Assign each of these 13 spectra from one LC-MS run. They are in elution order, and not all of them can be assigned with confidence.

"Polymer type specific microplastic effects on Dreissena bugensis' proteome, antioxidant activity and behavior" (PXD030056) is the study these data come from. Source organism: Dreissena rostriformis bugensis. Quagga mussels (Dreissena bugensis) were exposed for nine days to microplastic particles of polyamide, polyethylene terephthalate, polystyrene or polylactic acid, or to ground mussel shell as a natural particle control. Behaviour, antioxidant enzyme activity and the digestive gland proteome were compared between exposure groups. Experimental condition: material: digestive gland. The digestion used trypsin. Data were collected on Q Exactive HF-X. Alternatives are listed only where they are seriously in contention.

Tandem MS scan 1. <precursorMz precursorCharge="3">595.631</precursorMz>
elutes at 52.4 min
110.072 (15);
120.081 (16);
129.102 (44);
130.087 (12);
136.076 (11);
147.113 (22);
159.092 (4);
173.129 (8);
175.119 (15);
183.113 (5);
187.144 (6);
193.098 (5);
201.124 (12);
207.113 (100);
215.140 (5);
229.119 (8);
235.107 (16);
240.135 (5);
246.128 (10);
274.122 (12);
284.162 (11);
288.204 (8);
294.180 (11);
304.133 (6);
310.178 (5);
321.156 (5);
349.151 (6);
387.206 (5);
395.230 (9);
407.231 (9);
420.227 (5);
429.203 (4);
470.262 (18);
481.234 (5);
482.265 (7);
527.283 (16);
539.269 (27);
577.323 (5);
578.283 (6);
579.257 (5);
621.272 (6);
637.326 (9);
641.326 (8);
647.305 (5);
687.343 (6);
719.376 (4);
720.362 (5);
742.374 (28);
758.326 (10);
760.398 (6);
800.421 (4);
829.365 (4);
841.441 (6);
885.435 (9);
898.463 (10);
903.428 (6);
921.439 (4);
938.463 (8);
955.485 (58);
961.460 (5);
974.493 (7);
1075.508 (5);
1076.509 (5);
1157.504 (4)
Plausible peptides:
  KIC[+57.0215]ILGDQVHC[+57.0215]DQAK (confidence 0.90)
Backbone bonds with an ion: 6 of 14
Neutral mass: 1783.871 Da
Labelled peaks: 147.113 [y1], 621.272 [y5], 758.326 [y6], 429.203 [y7^2], 1157.504 [y10], 579.257 [y10^2], 800.421 [b7], 129.102 [y1-H2O], 130.087 [y1-NH3], 201.124 [y2-NH3], 193.098 [b3-NH3^2], 110.072 [Imm-H]

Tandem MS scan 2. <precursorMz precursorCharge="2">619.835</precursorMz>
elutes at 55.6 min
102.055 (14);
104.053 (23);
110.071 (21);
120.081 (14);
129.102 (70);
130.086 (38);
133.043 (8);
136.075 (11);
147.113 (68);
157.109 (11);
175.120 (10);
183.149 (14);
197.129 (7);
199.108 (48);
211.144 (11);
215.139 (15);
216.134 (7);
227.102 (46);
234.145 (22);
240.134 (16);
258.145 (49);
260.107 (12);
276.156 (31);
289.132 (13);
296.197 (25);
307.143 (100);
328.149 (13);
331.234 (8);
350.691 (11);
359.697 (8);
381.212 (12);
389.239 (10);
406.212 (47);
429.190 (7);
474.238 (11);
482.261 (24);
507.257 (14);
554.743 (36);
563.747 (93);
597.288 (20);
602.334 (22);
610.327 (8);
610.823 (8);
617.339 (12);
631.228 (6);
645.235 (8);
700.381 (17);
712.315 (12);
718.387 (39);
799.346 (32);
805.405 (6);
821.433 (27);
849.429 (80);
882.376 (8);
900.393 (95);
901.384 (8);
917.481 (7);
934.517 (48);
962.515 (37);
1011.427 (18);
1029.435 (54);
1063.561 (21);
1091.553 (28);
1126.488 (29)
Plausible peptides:
  RPYTVTMIEK via the M+1 peak (confidence 0.99)
Backbone bonds with an ion: 5 of 9
Neutral mass: 1237.655 Da (M+1 peak)
Labelled peaks: 147.113 [y1], 276.156 [y2], 389.239 [y3], 617.339 [b5], 718.387 [b6], 359.697 [b6^2], 849.429 [b7], 962.515 [b8], 1091.553 [b9], 129.102 [y1-H2O], 130.086 [y1-NH3], 258.145 [y2-H2O], 700.381 [b6-H2O], 350.691 [b6-H2O^2], 821.433 [a7], 934.517 [a8], 1063.561 [a9], 610.327 [parent-H2O^2], 610.823 [parent-NH3^2], 102.055 [Imm-E], 104.053 [Imm-M], 136.075 [Imm-Y]

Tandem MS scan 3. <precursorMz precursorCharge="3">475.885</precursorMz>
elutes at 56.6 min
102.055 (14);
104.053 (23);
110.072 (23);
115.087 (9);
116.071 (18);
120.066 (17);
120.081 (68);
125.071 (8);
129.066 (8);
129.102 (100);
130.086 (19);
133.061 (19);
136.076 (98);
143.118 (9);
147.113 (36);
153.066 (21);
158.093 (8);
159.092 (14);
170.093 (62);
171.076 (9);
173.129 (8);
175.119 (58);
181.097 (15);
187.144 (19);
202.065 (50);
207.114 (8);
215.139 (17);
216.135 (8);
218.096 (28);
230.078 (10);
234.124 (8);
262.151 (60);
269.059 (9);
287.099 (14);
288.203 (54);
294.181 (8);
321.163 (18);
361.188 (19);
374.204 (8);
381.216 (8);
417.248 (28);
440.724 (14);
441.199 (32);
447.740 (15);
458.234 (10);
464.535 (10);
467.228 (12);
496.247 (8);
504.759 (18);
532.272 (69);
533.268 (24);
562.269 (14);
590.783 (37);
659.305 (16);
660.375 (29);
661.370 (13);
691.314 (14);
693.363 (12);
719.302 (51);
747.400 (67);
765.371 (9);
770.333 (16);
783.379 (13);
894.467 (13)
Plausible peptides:
  NMGDNFSKDEIR (confidence 0.99)
Backbone bonds with an ion: 10 of 11
Neutral mass: 1424.633 Da
Labelled peaks: 175.119 [y1], 288.203 [y2], 417.248 [y3], 532.272 [y4], 660.375 [y5], 747.400 [y6], 374.204 [y6^2], 894.467 [y7], 447.740 [y7^2], 504.759 [y8^2], 562.269 [y9^2], 590.783 [y10^2], 158.093 [y1-NH3], 496.247 [y8-NH3^2], 218.096 [a2], 287.099 [internal-GDN], 102.055 [Imm-E], 104.053 [Imm-M], 120.081 [Imm-F]

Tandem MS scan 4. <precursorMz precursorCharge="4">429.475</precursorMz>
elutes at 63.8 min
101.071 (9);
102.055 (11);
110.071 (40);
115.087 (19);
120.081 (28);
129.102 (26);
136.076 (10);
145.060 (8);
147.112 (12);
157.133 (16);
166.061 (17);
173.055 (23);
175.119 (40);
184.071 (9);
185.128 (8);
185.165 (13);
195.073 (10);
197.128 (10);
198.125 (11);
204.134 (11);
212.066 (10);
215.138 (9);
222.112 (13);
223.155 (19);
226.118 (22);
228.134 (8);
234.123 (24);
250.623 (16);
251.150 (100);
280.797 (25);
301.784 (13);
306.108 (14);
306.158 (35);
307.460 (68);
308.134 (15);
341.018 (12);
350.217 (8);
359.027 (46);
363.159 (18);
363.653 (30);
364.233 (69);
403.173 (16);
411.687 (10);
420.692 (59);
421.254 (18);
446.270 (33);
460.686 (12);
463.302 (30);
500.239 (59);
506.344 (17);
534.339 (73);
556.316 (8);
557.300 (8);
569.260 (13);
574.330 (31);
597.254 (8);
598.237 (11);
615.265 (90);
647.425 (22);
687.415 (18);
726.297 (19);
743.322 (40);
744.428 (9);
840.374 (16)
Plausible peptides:
  LHLVALNNPQN[+0.9840]GHMR (confidence 0.99)
Backbone bonds with an ion: 12 of 14
Neutral mass: 1713.871 Da
Labelled peaks: 175.119 [y1], 306.158 [y2], 222.112 [y3^2], 500.239 [y4], 250.623 [y4^2], 615.265 [y5], 308.134 [y5^2], 743.322 [y6], 840.374 [y7], 420.692 [y7^2], 280.797 [y7^3], 251.150 [b2], 364.233 [b3], 463.302 [b4], 534.339 [b5], 647.425 [b6], 598.237 [y5-NH3], 726.297 [y6-NH3], 363.653 [y6-NH3^2], 223.155 [a2], 506.344 [a5], 145.060 [internal-N[+0.9840]G-CO], 157.133 [internal-AL-CO], 173.055 [internal-N[+0.9840]G], 185.128 [internal-AL], 198.125 [internal-PQ-CO], 226.118 [internal-PQ], 228.134 [internal-LN], 350.217 [internal-HLV], 421.254 [internal-HLVA], 101.071 [Imm-Q], 110.071 [Imm-H]

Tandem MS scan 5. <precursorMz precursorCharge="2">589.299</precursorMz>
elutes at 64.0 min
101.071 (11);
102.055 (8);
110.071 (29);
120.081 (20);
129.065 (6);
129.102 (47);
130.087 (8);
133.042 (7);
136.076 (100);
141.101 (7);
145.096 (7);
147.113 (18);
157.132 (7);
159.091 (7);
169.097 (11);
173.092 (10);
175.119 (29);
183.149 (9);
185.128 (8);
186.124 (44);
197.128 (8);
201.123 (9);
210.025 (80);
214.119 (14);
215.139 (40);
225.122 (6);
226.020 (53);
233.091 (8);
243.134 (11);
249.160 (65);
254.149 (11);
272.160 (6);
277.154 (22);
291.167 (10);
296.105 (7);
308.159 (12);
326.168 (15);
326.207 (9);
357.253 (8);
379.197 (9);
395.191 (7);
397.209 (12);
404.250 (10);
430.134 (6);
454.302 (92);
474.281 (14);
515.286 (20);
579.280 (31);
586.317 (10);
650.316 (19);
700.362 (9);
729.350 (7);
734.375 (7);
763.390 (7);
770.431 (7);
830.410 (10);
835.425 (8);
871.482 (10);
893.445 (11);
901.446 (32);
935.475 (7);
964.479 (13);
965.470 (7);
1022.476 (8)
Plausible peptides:
  YLATC[+57.0215]DPPIK (confidence 0.99)
Backbone bonds with an ion: 6 of 9
Neutral mass: 1176.583 Da
Labelled peaks: 147.113 [y1], 357.253 [y3], 454.302 [y4], 729.350 [y6], 830.410 [y7], 901.446 [y8], 277.154 [b2], 129.102 [y1-H2O], 130.087 [y1-NH3], 249.160 [a2], 133.042 [Imm-C(cam)], 136.076 [Imm-Y]

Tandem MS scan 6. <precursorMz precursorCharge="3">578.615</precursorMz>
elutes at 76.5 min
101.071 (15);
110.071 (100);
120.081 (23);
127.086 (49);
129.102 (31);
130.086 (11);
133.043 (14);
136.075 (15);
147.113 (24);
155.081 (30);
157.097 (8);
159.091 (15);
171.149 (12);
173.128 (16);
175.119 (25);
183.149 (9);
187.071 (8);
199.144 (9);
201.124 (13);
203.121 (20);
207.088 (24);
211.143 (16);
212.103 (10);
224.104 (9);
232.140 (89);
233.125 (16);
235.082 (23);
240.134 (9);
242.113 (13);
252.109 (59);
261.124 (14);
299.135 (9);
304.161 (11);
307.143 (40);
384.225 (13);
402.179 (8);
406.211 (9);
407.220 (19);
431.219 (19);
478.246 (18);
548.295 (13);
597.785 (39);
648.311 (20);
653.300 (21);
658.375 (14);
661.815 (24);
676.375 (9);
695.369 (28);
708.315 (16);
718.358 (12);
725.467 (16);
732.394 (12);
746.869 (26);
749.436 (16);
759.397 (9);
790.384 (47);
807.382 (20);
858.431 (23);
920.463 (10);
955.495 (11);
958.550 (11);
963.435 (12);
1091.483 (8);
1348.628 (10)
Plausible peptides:
  GPSGLQGFEGRPGFN[+0.9840]GR (confidence 0.98)
Backbone bonds with an ion: 9 of 16
Neutral mass: 1732.823 Da
Labelled peaks: 175.119 [y1], 232.140 [y2], 648.311 [y6], 431.219 [y8^2], 597.785 [y11^2], 661.815 [y12^2], 718.358 [y13^2], 746.869 [y14^2], 790.384 [y15^2], 155.081 [b2], 242.113 [b3], 299.135 [b4], 653.300 [y12-NH3^2], 224.104 [b3-H2O], 127.086 [a2], 101.071 [Imm-Q], 120.081 [Imm-F]

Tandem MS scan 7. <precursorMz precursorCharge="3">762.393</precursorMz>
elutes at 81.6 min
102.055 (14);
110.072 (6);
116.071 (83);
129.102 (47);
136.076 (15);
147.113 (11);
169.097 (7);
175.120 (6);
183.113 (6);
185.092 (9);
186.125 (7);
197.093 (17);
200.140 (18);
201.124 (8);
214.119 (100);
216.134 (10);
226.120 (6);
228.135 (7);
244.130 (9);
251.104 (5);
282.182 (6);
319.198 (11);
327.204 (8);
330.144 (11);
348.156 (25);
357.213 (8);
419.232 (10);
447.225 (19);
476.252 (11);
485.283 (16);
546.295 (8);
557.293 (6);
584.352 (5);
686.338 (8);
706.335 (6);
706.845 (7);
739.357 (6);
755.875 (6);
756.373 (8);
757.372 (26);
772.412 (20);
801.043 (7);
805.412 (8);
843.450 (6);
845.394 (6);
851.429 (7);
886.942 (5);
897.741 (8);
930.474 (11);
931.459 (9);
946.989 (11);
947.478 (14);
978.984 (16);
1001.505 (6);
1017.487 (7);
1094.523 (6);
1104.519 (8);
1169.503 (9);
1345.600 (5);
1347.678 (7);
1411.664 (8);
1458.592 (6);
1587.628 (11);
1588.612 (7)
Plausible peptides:
  VNLPSYVVTTDKDM[+15.9949]QGSITAK via the M+2 peak (confidence 0.99)
Backbone bonds with an ion: 9 of 20
Neutral mass: 2284.157 Da (M+2 peak)
Labelled peaks: 147.113 [y1], 319.198 [y3], 851.429 [y8], 1411.664 [y13], 706.335 [y13^2], 755.875 [y14^2], 805.412 [y15^2], 886.942 [y16^2], 978.984 [y18^2], 214.119 [b2], 327.204 [b3], 129.102 [y1-H2O], 200.140 [y2-H2O], 201.124 [y2-NH3], 1347.678 [y13-CH4SO], 946.989 [y18-CH4SO^2], 197.093 [b2-NH3], 186.125 [a2], 330.144 [internal-PSY-H2O], 348.156 [internal-PSY], 447.225 [internal-PSYV], 546.295 [internal-PSYVV], 136.076 [Imm-Y], 756.373 [y14^2 13C]

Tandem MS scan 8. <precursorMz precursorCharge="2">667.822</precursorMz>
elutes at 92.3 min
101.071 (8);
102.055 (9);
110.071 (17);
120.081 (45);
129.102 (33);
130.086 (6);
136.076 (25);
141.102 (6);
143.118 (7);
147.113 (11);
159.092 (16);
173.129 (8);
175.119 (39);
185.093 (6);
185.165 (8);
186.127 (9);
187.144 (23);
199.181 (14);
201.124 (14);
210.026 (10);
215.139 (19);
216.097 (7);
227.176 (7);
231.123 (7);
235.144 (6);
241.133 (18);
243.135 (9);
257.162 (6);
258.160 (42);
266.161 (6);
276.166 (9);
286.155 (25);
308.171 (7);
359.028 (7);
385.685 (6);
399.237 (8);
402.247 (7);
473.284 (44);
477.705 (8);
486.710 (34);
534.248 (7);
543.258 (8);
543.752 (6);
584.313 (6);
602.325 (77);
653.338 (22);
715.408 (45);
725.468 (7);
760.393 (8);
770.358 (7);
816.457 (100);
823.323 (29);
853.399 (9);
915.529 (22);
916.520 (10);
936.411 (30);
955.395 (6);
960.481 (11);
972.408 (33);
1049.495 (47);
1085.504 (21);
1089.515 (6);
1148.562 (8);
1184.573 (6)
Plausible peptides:
  WVLVC[+71.0371]EEETR (confidence 0.70)
Neutral mass: 1333.629 Da
Labelled peaks: 175.119 [y1], 276.166 [y2], 534.248 [y4], 936.411 [y7], 1049.495 [y8], 1148.562 [y9], 286.155 [b2], 399.237 [b3], 258.160 [a2], 102.055 [Imm-E], 159.092 [Imm-W]

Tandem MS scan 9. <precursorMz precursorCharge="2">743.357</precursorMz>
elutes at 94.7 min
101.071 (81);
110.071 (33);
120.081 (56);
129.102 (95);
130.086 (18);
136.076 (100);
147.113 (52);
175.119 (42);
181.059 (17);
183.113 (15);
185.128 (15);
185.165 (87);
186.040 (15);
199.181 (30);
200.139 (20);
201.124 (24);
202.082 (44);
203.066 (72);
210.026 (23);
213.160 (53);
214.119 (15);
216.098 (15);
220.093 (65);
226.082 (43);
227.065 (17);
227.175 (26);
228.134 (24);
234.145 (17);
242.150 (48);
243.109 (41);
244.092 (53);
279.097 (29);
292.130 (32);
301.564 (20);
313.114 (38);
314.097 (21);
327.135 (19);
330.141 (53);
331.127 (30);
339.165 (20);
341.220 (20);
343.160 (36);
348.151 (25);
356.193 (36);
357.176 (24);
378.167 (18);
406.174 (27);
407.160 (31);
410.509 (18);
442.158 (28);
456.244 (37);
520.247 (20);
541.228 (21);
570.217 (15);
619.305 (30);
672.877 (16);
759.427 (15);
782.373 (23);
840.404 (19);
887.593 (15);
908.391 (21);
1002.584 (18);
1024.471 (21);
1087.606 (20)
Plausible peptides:
  VLQDYYQNLQNS via the M+1 peak (confidence 0.99)
Backbone bonds with an ion: 8 of 11
Neutral mass: 1484.699 Da (M+1 peak)
Labelled peaks: 220.093 [y2], 348.151 [y3], 213.160 [b2], 341.220 [b3], 456.244 [b4], 619.305 [b5], 782.373 [b6], 1024.471 [b8], 202.082 [y2-H2O], 203.066 [y2-NH3], 330.141 [y3-H2O], 331.127 [y3-NH3], 185.165 [a2], 356.193 [internal-QNL], 357.176 [internal-LQD], 406.174 [internal-YQN], 442.158 [internal-DYY], 570.217 [internal-QDYY], 101.071 [Imm-Q], 136.076 [Imm-Y]

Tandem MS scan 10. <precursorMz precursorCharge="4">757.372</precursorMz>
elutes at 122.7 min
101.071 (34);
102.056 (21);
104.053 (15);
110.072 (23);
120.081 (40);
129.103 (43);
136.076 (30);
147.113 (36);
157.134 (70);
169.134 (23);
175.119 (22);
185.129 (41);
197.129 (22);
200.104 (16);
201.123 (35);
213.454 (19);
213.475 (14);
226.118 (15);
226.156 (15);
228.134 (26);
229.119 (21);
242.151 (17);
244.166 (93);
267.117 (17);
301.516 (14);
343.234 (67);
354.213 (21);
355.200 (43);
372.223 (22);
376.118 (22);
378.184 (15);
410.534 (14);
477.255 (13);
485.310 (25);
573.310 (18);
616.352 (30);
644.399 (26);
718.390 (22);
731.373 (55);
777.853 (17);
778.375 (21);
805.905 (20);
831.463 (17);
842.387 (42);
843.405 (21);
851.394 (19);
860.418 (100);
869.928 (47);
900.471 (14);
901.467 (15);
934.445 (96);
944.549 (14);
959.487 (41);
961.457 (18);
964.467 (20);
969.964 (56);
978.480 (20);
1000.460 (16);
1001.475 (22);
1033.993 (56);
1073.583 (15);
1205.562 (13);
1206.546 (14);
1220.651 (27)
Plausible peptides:
  AILDAHDDIIDRNFEEAQVEDMIQPK via the M+1 peak (confidence 0.99)
Backbone bonds with an ion: 14 of 25
Neutral mass: 3025.459 Da (M+1 peak)
Labelled peaks: 147.113 [y1], 244.166 [y2], 372.223 [y3], 485.310 [y4], 616.352 [y5], 731.373 [y6], 860.418 [y7], 959.487 [y8], 185.129 [b2], 851.394 [b8], 964.467 [b9], 869.928 [b15^2], 934.445 [b16^2], 969.964 [b17^2], 1033.993 [b18^2], 1205.562 [b21^2], 129.103 [y1-H2O], 226.156 [y2-H2O], 354.213 [y3-H2O], 355.200 [y3-NH3], 961.457 [b17-NH3^2], 157.134 [a2], 200.104 [internal-AQ], 201.123 [internal-LD-CO], 226.118 [internal-QP], 228.134 [internal-QV], 229.119 [internal-LD], 242.151 [internal-IQ], 376.118 [internal-EDM], 101.071 [Imm-Q], 102.056 [Imm-E], 104.053 [Imm-M], 110.072 [Imm-H], 120.081 [Imm-F]

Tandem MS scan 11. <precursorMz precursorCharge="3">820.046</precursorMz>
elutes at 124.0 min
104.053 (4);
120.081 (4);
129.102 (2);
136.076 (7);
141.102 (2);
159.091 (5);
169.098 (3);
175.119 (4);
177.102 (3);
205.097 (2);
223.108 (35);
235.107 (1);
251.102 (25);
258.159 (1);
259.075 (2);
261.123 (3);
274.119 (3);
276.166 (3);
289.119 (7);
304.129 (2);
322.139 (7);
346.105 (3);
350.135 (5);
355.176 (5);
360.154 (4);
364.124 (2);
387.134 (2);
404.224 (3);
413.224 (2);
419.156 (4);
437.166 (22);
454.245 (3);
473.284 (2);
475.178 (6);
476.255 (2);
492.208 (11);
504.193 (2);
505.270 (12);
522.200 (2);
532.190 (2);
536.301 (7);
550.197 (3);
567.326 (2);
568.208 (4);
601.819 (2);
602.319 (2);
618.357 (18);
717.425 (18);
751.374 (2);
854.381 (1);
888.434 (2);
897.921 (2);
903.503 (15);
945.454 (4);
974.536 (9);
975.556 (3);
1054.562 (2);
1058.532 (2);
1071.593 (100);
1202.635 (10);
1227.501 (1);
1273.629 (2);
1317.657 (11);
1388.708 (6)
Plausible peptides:
  EM[+15.9949]SWIADTYANTLGHYDINAR via the M+1 peak (confidence 0.90)
Backbone bonds with an ion: 9 of 20
Neutral mass: 2457.116 Da (M+1 peak)
Labelled peaks: 175.119 [y1], 473.284 [y4], 751.374 [y6], 888.434 [y7], 945.454 [y8], 1058.532 [y9], 1273.629 [y11], 897.921 [y16^2], 550.197 [b4], 259.075 [b2-H2O], 346.105 [b3-H2O], 532.190 [b4-H2O], 522.200 [a4], 104.053 [Imm-M], 136.076 [Imm-Y], 159.091 [Imm-W]

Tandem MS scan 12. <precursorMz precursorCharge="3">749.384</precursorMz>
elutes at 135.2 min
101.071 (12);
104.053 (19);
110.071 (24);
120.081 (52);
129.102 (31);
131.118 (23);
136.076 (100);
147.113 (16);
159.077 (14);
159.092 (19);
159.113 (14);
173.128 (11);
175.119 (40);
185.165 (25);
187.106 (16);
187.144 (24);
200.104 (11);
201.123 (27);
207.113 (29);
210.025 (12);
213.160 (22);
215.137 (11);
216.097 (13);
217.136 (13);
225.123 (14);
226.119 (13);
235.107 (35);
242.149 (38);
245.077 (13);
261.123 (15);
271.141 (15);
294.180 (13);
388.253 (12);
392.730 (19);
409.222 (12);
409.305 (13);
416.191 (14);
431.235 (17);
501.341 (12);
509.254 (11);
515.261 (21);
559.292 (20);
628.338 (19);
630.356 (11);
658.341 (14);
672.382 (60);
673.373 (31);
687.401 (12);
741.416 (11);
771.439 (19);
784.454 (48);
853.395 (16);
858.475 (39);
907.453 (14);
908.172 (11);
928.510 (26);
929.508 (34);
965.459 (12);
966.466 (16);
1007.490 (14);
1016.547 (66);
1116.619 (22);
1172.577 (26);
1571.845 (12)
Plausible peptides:
  LQPFGNVMSVDEGSPADLAGLK via the M+1 peak (confidence 0.85)
Backbone bonds with an ion: 9 of 21
Neutral mass: 2245.130 Da (M+1 peak)
Labelled peaks: 147.113 [y1], 159.113 [y3^2], 388.253 [y4], 501.341 [y5], 687.401 [y7], 784.454 [y8], 392.730 [y8^2], 928.510 [y10], 1172.577 [y12], 242.149 [b2], 129.102 [y1-H2O], 225.123 [b2-NH3], 271.141 [internal-GNV], 416.191 [internal-PFGN], 515.261 [internal-PFGNV], 101.071 [Imm-Q], 104.053 [Imm-M], 120.081 [Imm-F], 929.508 [y10 13C]

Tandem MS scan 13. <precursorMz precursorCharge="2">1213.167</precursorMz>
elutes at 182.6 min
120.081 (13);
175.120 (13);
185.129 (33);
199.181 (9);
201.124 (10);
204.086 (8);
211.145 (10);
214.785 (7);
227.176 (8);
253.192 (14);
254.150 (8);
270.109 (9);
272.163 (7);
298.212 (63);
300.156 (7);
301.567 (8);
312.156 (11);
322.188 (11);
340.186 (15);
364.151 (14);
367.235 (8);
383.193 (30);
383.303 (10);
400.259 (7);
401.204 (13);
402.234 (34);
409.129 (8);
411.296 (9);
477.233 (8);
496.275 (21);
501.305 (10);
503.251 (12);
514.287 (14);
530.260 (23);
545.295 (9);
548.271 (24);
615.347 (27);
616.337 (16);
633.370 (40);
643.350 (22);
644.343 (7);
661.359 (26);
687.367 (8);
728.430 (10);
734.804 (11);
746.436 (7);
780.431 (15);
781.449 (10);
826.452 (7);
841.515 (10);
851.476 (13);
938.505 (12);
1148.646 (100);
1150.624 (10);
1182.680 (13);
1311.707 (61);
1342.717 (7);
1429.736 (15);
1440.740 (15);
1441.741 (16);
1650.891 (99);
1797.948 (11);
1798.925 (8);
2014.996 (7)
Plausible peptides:
  LALISEFPLEYPLSAFPTIFR via the M+1 peak (confidence 0.99)
Backbone bonds with an ion: 14 of 20
Neutral mass: 2424.319 Da (M+1 peak)
Labelled peaks: 175.120 [y1], 322.188 [y2], 633.370 [y5], 780.431 [y6], 851.476 [y7], 938.505 [y8], 1148.646 [y10], 1311.707 [y11], 1440.740 [y12], 1650.891 [y14], 1797.948 [y15], 185.129 [b2], 298.212 [b3], 411.296 [b4], 616.337 [y5-NH3], 383.303 [a4], 199.181 [internal-LI-CO], 201.124 [internal-IS], 211.145 [internal-PL], 227.176 [internal-LI], 254.150 [internal-LSA-H2O], 272.163 [internal-LSA], 340.186 [internal-PLE], 364.151 [internal-SEF], 477.233 [internal-ISEF], 503.251 [internal-PLEY], 120.081 [Imm-F], 1441.741 [y12 13C]